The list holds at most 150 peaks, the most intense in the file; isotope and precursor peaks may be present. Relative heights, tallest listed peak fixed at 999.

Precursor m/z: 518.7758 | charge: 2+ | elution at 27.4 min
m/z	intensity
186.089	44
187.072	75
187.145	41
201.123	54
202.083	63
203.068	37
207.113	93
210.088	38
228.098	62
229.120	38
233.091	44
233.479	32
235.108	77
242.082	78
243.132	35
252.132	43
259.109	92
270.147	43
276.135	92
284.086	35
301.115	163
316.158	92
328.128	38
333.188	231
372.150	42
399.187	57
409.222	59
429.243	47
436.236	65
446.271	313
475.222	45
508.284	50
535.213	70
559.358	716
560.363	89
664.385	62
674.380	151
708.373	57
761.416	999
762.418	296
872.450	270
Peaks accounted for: y3 +GTR = 333.19, y4 +L = 446.27, y5 +I = 559.36, y6 +D = 674.38, y7 +S = 761.42, b2 +FQ = 276.14, y3-NH3 = 316.16, y4-NH3 = 429.24, y8-NH3 = 872.45, y8-H2O^2+ = 436.24, b2-NH3 = 259.11, internal DI-CO = 201.12, internal SD = 203.07, internal DI = 229.12, y5 isotope = 560.36, y7 isotope = 762.42
Candidate: FQSDILGTR (0.99)
Formula: C45H73N13O15
Calculated monoisotopic mass: 1035.5349 Da
Matched intensity: 71%
Observed mass: 1035.537 Da
Termini: one end was not made by the enzyme
Residues the ladder does not order: F1-Q2, G7-R9

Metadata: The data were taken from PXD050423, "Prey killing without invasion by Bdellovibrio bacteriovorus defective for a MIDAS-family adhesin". Proteolysis: trypsin. Instrument = Q Exactive; fragmentation = HCD.